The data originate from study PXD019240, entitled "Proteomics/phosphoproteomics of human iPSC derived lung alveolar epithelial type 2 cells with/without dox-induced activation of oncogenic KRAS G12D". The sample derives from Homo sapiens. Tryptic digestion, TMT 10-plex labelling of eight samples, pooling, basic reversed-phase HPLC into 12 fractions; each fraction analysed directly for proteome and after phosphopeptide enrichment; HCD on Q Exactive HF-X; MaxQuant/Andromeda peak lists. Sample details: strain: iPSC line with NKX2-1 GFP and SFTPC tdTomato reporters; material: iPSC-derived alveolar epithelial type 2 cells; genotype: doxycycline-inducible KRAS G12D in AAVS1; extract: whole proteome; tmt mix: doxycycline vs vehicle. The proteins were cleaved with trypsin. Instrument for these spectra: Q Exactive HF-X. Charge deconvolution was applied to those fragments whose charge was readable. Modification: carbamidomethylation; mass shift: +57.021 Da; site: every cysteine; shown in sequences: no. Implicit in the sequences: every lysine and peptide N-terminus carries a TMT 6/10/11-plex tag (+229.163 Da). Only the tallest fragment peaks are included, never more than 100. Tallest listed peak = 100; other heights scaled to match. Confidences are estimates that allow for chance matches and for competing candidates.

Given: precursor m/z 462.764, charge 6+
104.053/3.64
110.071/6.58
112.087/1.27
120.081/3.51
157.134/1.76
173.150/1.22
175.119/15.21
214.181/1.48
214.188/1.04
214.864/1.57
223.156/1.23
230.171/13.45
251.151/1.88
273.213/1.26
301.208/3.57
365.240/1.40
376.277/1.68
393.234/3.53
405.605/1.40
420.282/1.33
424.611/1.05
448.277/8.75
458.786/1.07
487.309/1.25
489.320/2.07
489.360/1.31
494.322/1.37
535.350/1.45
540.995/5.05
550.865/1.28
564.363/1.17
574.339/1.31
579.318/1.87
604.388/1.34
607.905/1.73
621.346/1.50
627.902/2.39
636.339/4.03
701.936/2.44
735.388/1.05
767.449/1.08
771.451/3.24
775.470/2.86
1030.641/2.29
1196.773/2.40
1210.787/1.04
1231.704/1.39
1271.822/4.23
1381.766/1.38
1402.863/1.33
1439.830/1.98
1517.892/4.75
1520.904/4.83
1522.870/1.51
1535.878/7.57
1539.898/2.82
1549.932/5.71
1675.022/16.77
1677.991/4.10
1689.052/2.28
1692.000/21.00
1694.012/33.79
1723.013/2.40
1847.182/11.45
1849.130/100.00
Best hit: YLDNIHLHPEEEKYRK
Probability correct: 90%
Could also be: none in contention
Mods: only the fixed ones; Calculated mass: 2770.5375 Da; Backbone bonds with an ion: 5 of 15; Organism: Homo sapiens; Precursor neutral mass: 2770.540 Da
Marked peaks:
ion	m/z
y1	376.277
y7	1439.830
b1	393.234
b3	621.346
b4	735.388
a1	365.240
imm. H	110.071
imm. R-NH3	112.087
cleaved tag	230.171